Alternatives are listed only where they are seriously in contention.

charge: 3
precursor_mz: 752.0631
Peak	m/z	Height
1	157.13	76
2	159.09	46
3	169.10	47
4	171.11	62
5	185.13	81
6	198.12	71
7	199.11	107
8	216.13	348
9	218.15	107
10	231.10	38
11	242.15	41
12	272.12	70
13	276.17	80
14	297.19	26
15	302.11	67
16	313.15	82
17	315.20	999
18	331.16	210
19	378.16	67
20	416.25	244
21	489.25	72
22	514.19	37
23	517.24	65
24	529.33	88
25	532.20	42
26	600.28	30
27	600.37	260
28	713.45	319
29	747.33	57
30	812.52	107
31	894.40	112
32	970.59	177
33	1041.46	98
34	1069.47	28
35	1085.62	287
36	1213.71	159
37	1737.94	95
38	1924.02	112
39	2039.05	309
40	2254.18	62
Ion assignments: y2 218.15, y3 315.20, y4 416.25, y5 529.33, y6 600.37, y7 713.45, y8 812.52, y10 970.59, y11 1085.62, y12 1213.71, y16 1737.94, y17 1924.02, y18 2039.05, b2 216.13, b3 331.16, b4 517.24, b6 747.33, b7 894.40, b8 1041.46, y3-H2O 297.19, b2-H2O 198.12, b2-NH3 199.11, b3-H2O 313.15, b5-H2O 600.28, a4 489.25, prec 2254.18, internal LA-CO 157.13, internal PA 169.10, internal LA 185.13, internal TE 231.10, internal FK 276.17, internal DW 302.11, internal TEF 378.16, internal DWTE 532.20, immonium W 159.09
Peptide: SKDWTEFFKDGTVLALTPAK
Match probability: 0.99
Molecular formula: C105H160N24O31
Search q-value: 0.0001
Source protein: Putative glyoxalase/bleomycin resistance protein/dioxygenase (NVIE_003830, A0A060HGV2)
Position in protein: 63-82
Precursor neutral mass: 2253.167 Da
Residues whose order the peaks leave open: S1-K2, T5-E6, G11-T12, A19-K20

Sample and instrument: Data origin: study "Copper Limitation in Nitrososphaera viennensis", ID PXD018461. The sample originates from Nitrososphaera viennensis EN76. The protein sample was treated with trypsin for digestion. Analysis was carried out on Q Exactive Plus. Processing: isotope clusters collapsed and converted to charge 1; other peaks left as measured.